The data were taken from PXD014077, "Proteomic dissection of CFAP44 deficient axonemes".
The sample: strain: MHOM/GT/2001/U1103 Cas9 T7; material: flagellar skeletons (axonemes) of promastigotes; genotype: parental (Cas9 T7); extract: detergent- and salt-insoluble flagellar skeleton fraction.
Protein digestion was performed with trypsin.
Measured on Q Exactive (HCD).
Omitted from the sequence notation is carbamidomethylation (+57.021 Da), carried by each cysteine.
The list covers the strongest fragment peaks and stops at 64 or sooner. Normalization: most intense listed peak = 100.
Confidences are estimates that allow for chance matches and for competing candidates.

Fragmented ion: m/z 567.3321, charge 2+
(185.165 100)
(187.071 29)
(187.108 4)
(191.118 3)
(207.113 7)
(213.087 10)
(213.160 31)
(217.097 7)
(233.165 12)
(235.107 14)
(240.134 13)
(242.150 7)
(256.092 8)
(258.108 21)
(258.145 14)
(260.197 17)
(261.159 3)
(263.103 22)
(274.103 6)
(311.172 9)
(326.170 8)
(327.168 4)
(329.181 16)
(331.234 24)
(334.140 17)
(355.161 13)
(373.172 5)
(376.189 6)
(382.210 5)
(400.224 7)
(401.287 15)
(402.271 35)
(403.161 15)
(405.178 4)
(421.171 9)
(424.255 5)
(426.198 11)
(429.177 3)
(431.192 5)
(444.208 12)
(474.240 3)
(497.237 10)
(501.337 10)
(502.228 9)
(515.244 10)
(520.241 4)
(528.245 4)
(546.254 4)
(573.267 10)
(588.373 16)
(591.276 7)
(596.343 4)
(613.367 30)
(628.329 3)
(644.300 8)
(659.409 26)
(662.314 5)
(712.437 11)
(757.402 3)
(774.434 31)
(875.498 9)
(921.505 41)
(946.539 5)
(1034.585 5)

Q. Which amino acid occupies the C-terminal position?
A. That is lysine (K).

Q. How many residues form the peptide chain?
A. The peptide is 11 residues long.

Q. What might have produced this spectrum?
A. VLFDASVAALK
Probability correct: 99%

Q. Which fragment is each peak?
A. a2 (185.165); y9 (921.505); y4 (402.271); y8 (774.434); b2 (213.160); int(DA) (187.071); y7 (659.409); y3 (331.234); int(FD) (263.103); y2 (260.197); int(FDA) (334.140); y6 (588.373); int(ASVA) (329.181); int(ASV) (258.145); int(FD-CO) (235.107); int(ASV-H2O) (240.134); int(LF-CO) (233.165); y5 (501.337); int(FDAS) (421.171); int(DAS-H2O) (256.092); int(VAA) (242.150); int(LFD) (376.189); int(DAS) (274.103); int(DASV) (373.172); y10 (1034.585); int(SV) (187.108); int(LF) (261.159); y8-NH3 (757.402)